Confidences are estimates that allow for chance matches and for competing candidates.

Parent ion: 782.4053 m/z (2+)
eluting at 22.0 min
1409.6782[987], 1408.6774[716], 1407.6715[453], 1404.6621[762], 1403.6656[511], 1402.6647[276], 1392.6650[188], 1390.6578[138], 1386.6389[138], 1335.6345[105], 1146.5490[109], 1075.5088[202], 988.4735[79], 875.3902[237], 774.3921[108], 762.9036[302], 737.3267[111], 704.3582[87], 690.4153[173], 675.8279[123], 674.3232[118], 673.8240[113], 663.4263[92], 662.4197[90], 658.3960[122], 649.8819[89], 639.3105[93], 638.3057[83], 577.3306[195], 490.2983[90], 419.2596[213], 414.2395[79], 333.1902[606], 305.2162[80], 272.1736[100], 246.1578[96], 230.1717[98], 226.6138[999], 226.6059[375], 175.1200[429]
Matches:
1. [TMTpro]-NASIHASMDSAR (confidence 99%)
Mods: a TMTpro tag on the N-terminus
Explained intensity: 21%
Ions assigned: 333.1902 -> y3, 175.1200 -> y1, 419.2596 -> b1, 577.3306 -> b3, 690.4153 -> b4, 737.3267 -> y7, 246.1578 -> y2, 490.2983 -> b2, 662.4197 -> a4, 305.2162 -> cleaved tag

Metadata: Sampled organism(s): Mus musculus. The sample: run type: fraction series; material: neocortex; fraction: basic pH fraction 54. Proteins were proteolysed with trypsin. Note that the data were acquired on Orbitrap Exploris 480 with HCD fragmentation.